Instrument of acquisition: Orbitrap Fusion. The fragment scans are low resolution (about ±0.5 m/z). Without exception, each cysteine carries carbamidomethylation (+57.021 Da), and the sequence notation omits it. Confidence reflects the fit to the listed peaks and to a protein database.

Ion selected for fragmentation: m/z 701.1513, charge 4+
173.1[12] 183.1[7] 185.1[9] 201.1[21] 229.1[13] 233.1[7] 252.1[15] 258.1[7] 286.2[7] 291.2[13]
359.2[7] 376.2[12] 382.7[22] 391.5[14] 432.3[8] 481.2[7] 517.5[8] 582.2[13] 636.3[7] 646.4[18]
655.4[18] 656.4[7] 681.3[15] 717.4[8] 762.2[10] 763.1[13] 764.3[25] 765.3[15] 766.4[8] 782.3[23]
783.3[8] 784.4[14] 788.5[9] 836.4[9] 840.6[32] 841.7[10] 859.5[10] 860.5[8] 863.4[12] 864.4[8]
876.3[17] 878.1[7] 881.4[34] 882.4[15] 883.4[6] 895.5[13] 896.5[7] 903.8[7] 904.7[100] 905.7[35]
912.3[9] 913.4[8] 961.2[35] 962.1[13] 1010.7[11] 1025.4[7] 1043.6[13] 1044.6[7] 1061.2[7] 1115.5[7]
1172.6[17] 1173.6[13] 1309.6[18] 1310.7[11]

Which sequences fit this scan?
SK[+8.0142]DDQVTVIGAGVTLHEALAAAELLK[+8.0142]K[+8.0142] - 99%

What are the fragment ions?
y2 (291.2), y6++ (359.2), b5 (582.2), y5 (646.4), y12++ (655.4), b6 (681.3), y6 (717.4), b7-H2O (764.3), b7 (782.3), b7 M+1 (783.3), y7 (788.5), y16++ (840.6), y8 (859.5), b8-H2O (863.4), y17++ (876.3), b8 (881.4), b8 M+1 (882.4), y18-H2O++ (895.5), y18++ (904.7), y19++ (961.2), y20++ (1010.7), y10 (1043.6), y10 M+1 (1044.6), y21++ (1061.2), y11 (1172.6), y11 M+1 (1173.6), y12 (1309.6), y12 M+1 (1310.7)